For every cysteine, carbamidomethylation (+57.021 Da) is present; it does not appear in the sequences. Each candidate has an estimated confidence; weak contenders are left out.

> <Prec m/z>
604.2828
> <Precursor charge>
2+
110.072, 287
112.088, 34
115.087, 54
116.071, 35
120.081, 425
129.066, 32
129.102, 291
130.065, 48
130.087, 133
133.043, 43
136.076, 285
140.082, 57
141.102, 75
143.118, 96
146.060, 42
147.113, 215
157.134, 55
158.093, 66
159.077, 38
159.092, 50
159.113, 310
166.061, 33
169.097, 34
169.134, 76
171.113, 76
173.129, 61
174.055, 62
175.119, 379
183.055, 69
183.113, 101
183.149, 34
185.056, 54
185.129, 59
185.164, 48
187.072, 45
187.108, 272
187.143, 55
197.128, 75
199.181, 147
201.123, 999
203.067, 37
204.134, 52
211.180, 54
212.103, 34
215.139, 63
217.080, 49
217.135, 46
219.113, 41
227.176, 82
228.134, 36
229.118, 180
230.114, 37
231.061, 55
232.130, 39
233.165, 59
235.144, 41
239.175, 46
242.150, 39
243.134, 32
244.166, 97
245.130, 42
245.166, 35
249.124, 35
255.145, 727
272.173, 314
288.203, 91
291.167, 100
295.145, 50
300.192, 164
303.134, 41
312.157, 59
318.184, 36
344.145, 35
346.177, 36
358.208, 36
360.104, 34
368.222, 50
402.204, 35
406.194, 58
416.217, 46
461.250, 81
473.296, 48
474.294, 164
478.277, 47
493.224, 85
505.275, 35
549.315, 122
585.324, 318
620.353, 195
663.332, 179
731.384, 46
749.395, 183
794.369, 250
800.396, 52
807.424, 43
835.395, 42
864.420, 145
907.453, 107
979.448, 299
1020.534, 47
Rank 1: DLDDEAAW(+3.99)IR (90%)
PTMs: oxidation to kynurenine on W8 | Elemental formula: C51H78N14O20 | Calculated mass: 1206.5517 Da | Error: -0.5 ppm | Matched intensity: 27% | Bond coverage: 8 of 9 | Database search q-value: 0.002 | Precursor neutral mass: 1206.551 Da
Fragment assignments:
- 112.09: immonium R-NH3
- 158.09: y1-NH3
- 159.09: immonium W
- 175.12: y1
- 201.12: a2
- 229.12: b2
- 288.20: y2
- 344.15: b3
- 360.10: int DDE
- 461.25: y3-NH3
- 478.28: y3
- 549.32: y4
- 620.35: y5
- 731.38: y6-H2O
- 749.40: y6
- 864.42: y7
- 979.45: y8

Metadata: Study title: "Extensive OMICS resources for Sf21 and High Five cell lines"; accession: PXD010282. The study covers Spodoptera frugiperda and Trichoplusia ni. Experimental condition: strain: Sf21; material: cells; extract: tryptic peptides, high pH reversed-phase prefractionated; method: MaxQuant Andromeda peak list, HCD FTMS. Enzyme: trypsin. These are deconvoluted peaks, so an ion of higher charge, the precursor included, can appear at its 1+ m/z.